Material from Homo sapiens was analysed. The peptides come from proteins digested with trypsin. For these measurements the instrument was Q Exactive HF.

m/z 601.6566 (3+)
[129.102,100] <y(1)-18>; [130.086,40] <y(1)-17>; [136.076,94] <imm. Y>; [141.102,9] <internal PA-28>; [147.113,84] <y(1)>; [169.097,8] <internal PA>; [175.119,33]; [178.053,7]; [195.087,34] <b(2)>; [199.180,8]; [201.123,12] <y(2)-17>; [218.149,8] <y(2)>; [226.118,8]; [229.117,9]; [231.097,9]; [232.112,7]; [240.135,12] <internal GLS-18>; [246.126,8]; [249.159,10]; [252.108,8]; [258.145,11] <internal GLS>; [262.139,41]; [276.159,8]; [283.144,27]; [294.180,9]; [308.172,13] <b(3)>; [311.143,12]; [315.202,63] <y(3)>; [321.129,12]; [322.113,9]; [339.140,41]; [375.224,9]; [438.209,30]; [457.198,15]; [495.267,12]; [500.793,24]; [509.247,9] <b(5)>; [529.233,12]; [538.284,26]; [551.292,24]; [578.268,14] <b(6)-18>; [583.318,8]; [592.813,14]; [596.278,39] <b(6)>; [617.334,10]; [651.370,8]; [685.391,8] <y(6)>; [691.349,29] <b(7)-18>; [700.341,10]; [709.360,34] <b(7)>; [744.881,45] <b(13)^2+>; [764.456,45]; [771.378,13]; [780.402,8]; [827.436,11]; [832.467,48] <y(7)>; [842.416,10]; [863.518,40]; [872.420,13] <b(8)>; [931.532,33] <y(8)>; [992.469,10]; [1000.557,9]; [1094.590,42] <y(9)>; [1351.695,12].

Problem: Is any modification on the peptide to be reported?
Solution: The answer is no.

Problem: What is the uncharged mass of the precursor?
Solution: M = (m/z − 1.00728) × 3 = 1801.948 Da.

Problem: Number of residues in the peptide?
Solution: Length: 16 residues.

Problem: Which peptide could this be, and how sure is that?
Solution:
* HGLSNSIYVFVRDPAK (confidence 99%)

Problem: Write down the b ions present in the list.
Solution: b2, b3, b5, b6, b7, b8 and b13.

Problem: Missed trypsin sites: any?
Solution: The chain stayed uncut after R12, which makes 1.

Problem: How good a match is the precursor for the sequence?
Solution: Theory gives m/z 601.6564; the error is then +0.3 ppm.